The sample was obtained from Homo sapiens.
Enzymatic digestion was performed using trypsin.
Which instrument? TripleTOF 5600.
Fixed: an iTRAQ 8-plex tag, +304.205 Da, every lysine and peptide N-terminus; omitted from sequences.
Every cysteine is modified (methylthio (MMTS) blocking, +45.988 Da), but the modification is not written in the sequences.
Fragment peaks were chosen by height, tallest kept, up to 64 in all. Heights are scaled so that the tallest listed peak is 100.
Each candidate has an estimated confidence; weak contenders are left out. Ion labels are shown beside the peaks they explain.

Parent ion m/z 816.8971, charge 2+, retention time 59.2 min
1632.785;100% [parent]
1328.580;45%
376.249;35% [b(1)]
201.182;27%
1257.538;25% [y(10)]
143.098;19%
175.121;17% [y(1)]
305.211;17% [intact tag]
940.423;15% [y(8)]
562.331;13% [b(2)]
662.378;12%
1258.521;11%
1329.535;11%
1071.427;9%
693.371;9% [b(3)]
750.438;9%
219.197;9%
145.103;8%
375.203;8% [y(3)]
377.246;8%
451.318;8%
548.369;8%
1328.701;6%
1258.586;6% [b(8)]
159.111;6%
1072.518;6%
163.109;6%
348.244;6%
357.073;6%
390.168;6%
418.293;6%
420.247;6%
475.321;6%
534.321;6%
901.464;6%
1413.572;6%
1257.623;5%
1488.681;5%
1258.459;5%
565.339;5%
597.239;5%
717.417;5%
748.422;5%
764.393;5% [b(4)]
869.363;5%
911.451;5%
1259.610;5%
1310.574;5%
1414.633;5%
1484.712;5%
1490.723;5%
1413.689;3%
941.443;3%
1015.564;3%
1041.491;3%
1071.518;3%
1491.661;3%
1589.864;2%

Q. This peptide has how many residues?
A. Length: 11 residues.

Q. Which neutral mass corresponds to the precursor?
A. 1631.780 Da [(m/z − 1.00728) × 2].

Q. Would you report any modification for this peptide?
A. Nope.

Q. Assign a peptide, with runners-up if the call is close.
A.
#1 AWMAFMSEAER (confident, 99%)

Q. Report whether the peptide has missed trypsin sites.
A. Missed cleavages: none.